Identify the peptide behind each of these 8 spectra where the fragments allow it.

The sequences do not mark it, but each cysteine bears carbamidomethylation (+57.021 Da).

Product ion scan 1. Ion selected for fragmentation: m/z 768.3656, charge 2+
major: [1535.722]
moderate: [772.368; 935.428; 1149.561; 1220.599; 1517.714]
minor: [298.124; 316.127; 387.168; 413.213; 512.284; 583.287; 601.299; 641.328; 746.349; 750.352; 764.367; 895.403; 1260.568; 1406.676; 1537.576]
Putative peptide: EWAK(hib)YMEVHEK (0.90)
Elemental formula: C70H102N16O21S
Calculated monoisotopic mass: 1534.7126 Da
Error: +2.6 ppm
From protein: Tyrosine-protein phosphatase non-receptor type 23 (Ptpn23, Q6PB44)
Species: Mus musculus
What each peak is:
precursor: 1535.722
y7: 935.428
y9: 1220.599
y8: 1149.561
y6: 772.368
y3: 413.213
b4: 601.299
y5: 641.328
b3: 387.168
y10: 1406.676
b5: 764.367
b4-H2O: 583.287
b2: 316.127
y4: 512.284
b5-H2O: 746.349
b2-H2O: 298.124
b6: 895.403
b9: 1260.568

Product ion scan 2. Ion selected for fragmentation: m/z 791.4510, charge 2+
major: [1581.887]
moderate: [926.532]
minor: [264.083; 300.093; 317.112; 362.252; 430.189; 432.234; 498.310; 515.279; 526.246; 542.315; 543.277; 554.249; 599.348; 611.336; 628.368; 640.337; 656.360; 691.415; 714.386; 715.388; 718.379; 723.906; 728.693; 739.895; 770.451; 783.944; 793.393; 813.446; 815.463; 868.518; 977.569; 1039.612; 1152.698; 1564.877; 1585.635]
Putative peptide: NSDLLLLVDTHK(hib)K (0.85)
Elemental formula: C70H120N18O23
Calculated monoisotopic mass: 1580.8774 Da
Error: +6.4 ppm
From protein: Protein GOLM2 (Golm2, Q6P2L7)
Species: Mus musculus
What each peak is:
precursor: 1581.887
y7: 926.532
y6: 813.446
y8: 1039.612
b6: 656.360
b5: 543.277
y9: 1152.698
b4: 430.189
a5: 515.279
y5: 714.386
y4: 599.348
b11++: 611.336
b8: 868.518
a6: 628.368
y3: 498.310
b3: 317.112
b12++: 718.379
b5-NH3: 526.246

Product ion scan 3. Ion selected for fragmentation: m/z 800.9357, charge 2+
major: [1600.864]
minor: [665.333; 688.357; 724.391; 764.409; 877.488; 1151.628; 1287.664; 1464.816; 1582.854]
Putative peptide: LLSHCLLVTLASHH (0.90)
Elemental formula: C71H117N21O19S
Calculated monoisotopic mass: 1599.8555 Da
Error: +0.8 ppm
What each peak is:
precursor: 1600.864
y6: 665.333
b6: 724.391
y8: 877.488
y11: 1287.664
y7: 764.409

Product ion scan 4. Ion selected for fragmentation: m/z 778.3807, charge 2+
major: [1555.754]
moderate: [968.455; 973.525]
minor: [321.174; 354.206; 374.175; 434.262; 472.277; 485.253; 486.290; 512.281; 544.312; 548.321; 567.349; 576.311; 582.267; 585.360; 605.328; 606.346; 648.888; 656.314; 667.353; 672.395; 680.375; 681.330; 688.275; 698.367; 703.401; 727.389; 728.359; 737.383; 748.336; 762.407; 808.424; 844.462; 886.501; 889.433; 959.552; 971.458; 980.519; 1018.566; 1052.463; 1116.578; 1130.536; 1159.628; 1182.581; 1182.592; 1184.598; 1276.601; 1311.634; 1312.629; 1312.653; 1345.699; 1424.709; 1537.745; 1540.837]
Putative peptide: MLEK(hib)CAMTALSSK (0.90)
Elemental formula: C64H114N16O22S3
Calculated monoisotopic mass: 1554.7456 Da
Error: +0.8 ppm
From protein: T-complex protein 1 subunit eta (Cct7, P80313)
Species: Mus musculus
What each peak is:
precursor: 1555.754
y9: 968.455
y8: 808.424
y7: 737.383
y11++: 656.314
y10: 1182.581
y4: 434.262
y12: 1424.709
y3: 321.174
y11: 1311.634
b3: 374.175
y6: 606.346
b5: 748.336

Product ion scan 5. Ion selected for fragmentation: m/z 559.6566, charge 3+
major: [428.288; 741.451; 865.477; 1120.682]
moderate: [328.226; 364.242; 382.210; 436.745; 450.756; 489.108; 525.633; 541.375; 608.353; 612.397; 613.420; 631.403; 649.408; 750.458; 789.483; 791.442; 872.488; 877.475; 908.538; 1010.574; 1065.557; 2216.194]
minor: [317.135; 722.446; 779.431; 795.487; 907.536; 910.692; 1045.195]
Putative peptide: LHLAK(hib)TDAEALPALK (0.90)
Elemental formula: C76H129N19O23
Calculated monoisotopic mass: 1675.9509 Da
Error: -1.7 ppm
From protein: Bifunctional 3'-phosphoadenosine 5'-phosphosulfate synthase 1 (Papss1, Q60967)
Species: Mus musculus
What each peak is:
y7: 741.451
b7: 865.477
y4: 428.288
b9: 1065.557
y6: 612.397
b5-H2O: 631.403
b5: 649.408
y5: 541.375
b6: 750.458

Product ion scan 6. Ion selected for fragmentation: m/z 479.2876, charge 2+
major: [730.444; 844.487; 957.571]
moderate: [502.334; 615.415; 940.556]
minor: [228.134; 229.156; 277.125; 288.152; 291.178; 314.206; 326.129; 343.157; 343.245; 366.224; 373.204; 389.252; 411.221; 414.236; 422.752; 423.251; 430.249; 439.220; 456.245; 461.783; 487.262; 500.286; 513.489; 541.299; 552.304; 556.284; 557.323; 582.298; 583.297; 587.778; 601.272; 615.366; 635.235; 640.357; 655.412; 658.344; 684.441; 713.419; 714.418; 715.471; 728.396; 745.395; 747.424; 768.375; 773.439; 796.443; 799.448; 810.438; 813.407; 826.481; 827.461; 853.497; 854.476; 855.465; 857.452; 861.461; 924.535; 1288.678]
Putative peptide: LNDLIK(hib)R (0.75); else LNDLLK(hib)R (0.10); else INDLLK(hib)R (0.10)
The sequence fits with Ile and with Leu.
What each peak is, assuming the first:
y5: 730.444
precursor: 957.571
y6: 844.487
y3: 502.334
y4: 615.415
y6-NH3: 827.461
y2: 389.252
b4-NH3: 439.220
y5-NH3: 713.419
b2: 228.134
b4: 456.245
y6++: 422.752
y6-NH3++: 414.236
y6-H2O: 826.481
b3: 343.157
b5-NH3: 552.304

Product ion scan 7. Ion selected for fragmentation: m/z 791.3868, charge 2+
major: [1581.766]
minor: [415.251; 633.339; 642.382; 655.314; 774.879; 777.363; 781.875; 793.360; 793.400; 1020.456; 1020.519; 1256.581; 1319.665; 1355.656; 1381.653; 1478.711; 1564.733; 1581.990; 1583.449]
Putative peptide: LSK(hib)FQDGSNNVMR (0.40)
What each peak is:
precursor: 1581.766
y11: 1381.653
y9: 1020.456
b3: 415.251
y7: 777.363

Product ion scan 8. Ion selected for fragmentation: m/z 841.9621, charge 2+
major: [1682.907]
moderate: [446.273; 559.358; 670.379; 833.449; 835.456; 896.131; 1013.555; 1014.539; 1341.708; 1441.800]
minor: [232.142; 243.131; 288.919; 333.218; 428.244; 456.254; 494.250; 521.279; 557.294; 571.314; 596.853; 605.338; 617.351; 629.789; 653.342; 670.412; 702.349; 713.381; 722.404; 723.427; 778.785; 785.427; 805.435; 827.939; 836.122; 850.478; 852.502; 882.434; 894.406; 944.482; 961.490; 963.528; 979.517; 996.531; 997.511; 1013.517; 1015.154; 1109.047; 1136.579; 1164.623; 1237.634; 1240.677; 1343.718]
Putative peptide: LEVNK(hib)YQYLLTGR (0.90)
Elemental formula: C77H123N19O23
Calculated monoisotopic mass: 1681.9039 Da
Error: +3.4 ppm
From protein: Metalloproteinase inhibitor 3 (Timp3, P39876)
Species: Mus musculus
What each peak is:
precursor: 1682.907
y4: 446.273
y10: 1341.708
b6: 833.449
y8: 1013.555
b5: 670.379
y5: 559.358
b5-NH3: 653.342
y7: 850.478
y12++: 785.427
b7: 961.490
b7-NH3: 944.482
y2: 232.142
b2: 243.131
b9: 1237.634
int. EVNK(hib): 557.294
y8-NH3: 996.531
y9-H2O++: 605.338

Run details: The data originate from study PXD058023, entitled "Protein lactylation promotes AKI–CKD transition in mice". The sample was obtained from Mus musculus. Protease for the digest: trypsin. For these measurements the instrument was timsTOF Pro. Multiply charged fragments may be listed at their singly charged m/z, since the data were charge-deconvoluted.